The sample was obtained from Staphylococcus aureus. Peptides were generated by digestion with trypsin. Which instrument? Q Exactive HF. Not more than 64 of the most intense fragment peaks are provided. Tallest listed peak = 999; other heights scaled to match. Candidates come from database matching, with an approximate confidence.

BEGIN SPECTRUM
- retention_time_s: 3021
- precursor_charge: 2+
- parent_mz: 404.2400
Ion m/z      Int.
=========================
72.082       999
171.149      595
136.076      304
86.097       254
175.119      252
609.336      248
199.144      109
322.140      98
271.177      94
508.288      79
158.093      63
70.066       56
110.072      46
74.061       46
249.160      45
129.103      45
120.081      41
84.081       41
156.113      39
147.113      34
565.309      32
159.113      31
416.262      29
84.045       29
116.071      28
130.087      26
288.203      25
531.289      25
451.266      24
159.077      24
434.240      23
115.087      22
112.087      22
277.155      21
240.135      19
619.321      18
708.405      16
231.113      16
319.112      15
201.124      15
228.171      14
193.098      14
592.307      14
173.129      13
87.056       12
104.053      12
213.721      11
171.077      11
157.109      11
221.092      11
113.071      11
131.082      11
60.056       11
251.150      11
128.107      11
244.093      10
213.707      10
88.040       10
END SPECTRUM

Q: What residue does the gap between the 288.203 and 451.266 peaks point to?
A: The gap amounts to 163.063; the matching residue is tyrosine (Y) at residue mass 163.063.

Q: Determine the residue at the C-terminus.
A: Arginine [R].

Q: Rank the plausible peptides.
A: VVTGYLR 99%

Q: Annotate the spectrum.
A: {"y1": 175.119, "y2": 288.203, "y3": 451.266, "y4": 508.288, "y5": 609.336, "y6": 708.405, "b2": 199.144, "y1-H2O": 157.109, "y1-NH3": 158.093, "y2-NH3": 271.177, "y3-NH3": 434.240, "y5-NH3": 592.307, "a2": 171.149, "int(TG-CO)": 131.082, "int(TG)": 159.077, "int(VT-CO)": 173.129, "int(GY-CO)": 193.098, "int(VT)": 201.124, "int(GY)": 221.092, "int(YL-CO)": 249.160, "int(YL)": 277.155, "int(TGY)": 322.140, "immonium V": 72.082, "immonium T": 74.061, "immonium L/I": 86.097, "immonium R-NH3": 112.087, "immonium Y": 136.076}

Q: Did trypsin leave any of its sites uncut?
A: It has none.

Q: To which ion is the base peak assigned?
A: The m/z 72.082 peak is immonium V, meaning the immonium ion of valine.